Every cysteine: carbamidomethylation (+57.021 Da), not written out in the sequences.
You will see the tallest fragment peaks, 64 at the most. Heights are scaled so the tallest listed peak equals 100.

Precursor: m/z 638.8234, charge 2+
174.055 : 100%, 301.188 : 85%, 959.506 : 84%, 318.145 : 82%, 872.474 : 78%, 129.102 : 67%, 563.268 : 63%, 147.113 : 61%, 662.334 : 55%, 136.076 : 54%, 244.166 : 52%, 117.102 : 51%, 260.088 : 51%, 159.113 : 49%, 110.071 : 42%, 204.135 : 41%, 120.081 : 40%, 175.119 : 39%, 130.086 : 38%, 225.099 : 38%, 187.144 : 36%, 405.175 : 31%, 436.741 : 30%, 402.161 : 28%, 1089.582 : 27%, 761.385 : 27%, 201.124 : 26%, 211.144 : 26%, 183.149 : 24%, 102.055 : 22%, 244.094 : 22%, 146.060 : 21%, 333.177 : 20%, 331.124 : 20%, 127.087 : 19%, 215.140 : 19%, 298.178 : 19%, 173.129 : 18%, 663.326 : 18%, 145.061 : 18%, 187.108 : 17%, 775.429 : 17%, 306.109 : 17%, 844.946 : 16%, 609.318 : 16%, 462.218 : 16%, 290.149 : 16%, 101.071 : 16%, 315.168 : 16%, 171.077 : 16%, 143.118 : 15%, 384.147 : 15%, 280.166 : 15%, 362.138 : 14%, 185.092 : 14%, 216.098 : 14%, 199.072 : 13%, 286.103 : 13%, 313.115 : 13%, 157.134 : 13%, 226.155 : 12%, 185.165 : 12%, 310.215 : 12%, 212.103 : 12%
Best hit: VW[+31.9898]SPLVTEEGK
Confidence: very likely
Modifications: dioxidation on W2
Formula: C57H89N13O20
Theoretical neutral mass: 1275.6347 Da
Precursor error: -1.9 ppm
Backbone bonds with an ion: 8 of 10
Organism: Homo sapiens
Fragment ions: y9 959.506, b2 318.145, y8 872.474, y1-H2O 129.102, y5 563.268, y1 147.113, y6 662.334, y2 204.135, y1-NH3 130.086, b3 405.175, y8++ 436.741, immonium E 102.055, y3 333.177, int(SPL) 298.178, y2-NH3 187.108, y4 462.218, a2 290.149, y3-H2O 315.168, int(SPL-H2O) 280.166, int(PLV) 310.215

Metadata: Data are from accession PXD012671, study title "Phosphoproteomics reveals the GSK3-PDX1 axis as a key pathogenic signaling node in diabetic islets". The study covers Homo sapiens and Mus musculus. Sample details: material: pancreatic islets. Peptides were generated by digestion with trypsin. MS2 spectra: HCD, acquired on Q Exactive.